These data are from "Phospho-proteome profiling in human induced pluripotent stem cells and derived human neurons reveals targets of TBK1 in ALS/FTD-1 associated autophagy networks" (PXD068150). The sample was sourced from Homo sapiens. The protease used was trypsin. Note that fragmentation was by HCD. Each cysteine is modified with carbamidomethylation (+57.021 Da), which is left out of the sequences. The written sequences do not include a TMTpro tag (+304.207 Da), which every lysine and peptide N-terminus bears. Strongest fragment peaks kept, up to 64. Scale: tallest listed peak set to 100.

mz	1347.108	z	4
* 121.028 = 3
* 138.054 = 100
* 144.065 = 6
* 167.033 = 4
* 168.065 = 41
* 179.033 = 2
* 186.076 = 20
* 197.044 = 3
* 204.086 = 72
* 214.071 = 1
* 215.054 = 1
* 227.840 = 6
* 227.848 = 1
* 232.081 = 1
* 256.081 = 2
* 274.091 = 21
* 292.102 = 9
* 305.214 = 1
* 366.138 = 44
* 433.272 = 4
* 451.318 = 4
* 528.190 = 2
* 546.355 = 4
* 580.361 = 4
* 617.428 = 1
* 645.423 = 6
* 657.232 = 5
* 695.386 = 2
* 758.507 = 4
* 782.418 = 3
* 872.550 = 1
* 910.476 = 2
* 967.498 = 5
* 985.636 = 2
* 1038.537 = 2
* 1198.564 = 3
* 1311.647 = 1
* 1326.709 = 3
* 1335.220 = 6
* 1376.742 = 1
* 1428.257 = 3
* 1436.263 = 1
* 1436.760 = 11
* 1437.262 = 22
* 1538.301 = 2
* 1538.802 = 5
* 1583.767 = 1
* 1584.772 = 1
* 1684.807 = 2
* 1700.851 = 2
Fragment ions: 451.318 y1 +K | 580.361 y2 +E | 695.386 y3 +D | 782.418 y4 +S | 910.476 y6 +GA | 967.498 y7 +G | 1038.537 y8 +A | 1198.564 y9 +C | 1311.647 y10 +L | 1583.767 y13 +GNT | 1684.807 y14 +T | 433.272 b1 +Q | 546.355 b2 +L | 645.423 b3 +V | 758.507 b4 +L | 872.550 b5 +N | 985.636 b6 +L | 617.428 a3 | 138.054 HexNAc fragment | 144.065 HexNAc fragment | 168.065 HexNAc-2H2O | 186.076 HexNAc-H2O | 204.086 HexNAc | 274.091 NeuAc-H2O | 292.102 NeuAc | 366.138 HexHexNAc | 528.190 Hex2HexNAc | 657.232 HexHexNAcNeuAc | 1335.220 Y0(2+) | 1436.760 Y1(2+) | 1538.301 Y2(2+) | 305.214 intact tag | 1437.262 Y1(2+) 13C | 1538.802 Y2(2+) 13C | 1584.772 y13 13C
Top hit: QLVLNLTGNTLCAGGASDEK, glycosylated (about 2716 Da of glycan, composition uncertain) (prob. 0.90)
Neutral mass: 5384.403 Da